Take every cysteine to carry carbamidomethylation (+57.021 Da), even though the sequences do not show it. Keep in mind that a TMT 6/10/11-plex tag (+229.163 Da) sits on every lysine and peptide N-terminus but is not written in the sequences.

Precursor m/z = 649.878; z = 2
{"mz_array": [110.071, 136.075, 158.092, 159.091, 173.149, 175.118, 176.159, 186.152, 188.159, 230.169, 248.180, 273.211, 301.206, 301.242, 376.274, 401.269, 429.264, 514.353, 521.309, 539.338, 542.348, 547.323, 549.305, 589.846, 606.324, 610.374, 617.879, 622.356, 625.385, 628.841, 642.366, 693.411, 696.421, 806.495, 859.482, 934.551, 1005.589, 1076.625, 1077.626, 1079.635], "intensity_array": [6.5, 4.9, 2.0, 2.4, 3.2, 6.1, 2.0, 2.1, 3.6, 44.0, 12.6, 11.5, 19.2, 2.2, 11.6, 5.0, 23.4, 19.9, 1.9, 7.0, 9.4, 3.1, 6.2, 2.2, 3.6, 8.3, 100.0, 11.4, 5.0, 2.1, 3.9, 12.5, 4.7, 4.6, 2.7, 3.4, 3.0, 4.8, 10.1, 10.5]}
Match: AQIM(+15.99)AYK
Confidence: near certain, 99%
Also possible: n/a
Formula: C53[13C]8H101N11[15N]2O15S
Theoretical neutral mass: 1297.7470 Da
Explained intensity: 74%
Protein match: SWI/SNF-related matrix-associated actin-dependent regulator of chromatin subfamily A member 4 (Smarca4, Q3TKT4)
Position in protein: 182-188
Protein's organism: Mus musculus
Fragment ions: prec-CH4SO++ 617.879, intact tag 230.169, b2 429.264, a3 514.353, b1 301.206, y4-CH4SO 693.411, y1 376.274, a1 273.211, b3 542.348, y3 610.374, y2 539.338, b4-CH4SO 625.385, a2 401.269, Imm-Y 136.075, b5-CH4SO 696.421, y5-CH4SO 806.495, y6-CH4SO 934.551, b6-CH4SO 859.482

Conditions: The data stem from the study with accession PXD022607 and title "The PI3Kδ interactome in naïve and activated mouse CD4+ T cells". The specimen is from Mus musculus. The sample: material: CD4+ T cell blasts; extract: streptavidin affinity purification; mixed: p110δ-AviTag vs control pull-down, unstimulated vs TCR-stimulated. Enzymatic digestion was performed using trypsin. Acquisition details: instrument Q Exactive Plus, fragmentation HCD.